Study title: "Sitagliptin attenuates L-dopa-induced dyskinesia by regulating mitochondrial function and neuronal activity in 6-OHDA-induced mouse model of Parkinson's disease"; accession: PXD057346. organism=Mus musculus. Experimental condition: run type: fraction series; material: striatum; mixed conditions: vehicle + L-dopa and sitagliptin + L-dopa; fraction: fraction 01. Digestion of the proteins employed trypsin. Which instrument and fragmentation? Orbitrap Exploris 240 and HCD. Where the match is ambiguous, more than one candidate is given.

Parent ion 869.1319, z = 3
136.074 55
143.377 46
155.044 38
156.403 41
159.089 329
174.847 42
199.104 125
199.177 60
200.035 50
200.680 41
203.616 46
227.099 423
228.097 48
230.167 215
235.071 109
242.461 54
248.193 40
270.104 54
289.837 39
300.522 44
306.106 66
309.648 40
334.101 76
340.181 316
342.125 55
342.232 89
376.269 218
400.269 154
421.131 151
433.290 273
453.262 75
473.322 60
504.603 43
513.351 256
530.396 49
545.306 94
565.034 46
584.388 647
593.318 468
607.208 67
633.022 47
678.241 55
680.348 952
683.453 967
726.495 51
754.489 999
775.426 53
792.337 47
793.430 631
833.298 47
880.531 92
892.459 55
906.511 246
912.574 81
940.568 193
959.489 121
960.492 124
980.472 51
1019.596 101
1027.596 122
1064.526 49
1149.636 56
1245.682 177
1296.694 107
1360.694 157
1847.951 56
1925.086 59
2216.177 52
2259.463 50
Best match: [TMT6plex]-GILAVAWSM[Oxidation]ADPELLLSC[Carbamidomethyl]GK[TMT6plex]
Reliability: 99%
Runners-up: -
Mods: a TMT 6/10/11-plex tag on the N-terminus, oxidation on M9, carbamidomethylation on C18 and a TMT 6/10/11-plex tag on K20
Chemical formula: C111[13C]8H195N25[15N]2O33S2
Monoisotopic mass: 2604.4061 Da
Precursor mass error: -12.4 ppm
Share of listed intensity explained: 79%
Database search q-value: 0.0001
Protein's organism: Mus musculus
Precursor neutral mass: 2604.374 Da
Residues the ladder does not order: G1-I2, M9-D11, P12-E13
Ion assignments:
Imm-W: 159.09
int(PE-CO): 199.10
int(PE): 227.10
intact tag: 230.17
int(SM[Oxidation]): 235.07
int(SM[Oxidation]A): 306.11
int(M[Oxidation]AD): 334.10
int(PEL): 340.18
int(DPE): 342.13
y1: 376.27
b2: 400.27
int(SM[Oxidation]AD): 421.13
y2: 433.29
int(PELL): 453.26
b3: 513.35
b4: 584.39
y3: 593.32
y4: 680.35
b5: 683.45
a6: 726.50
b6: 754.49
y5-H2O: 775.43
y5: 793.43
y6: 906.51
a7: 912.57
b7: 940.57
y7: 1019.60
b8: 1027.60
b11-CH4SO: 1296.69
b11: 1360.69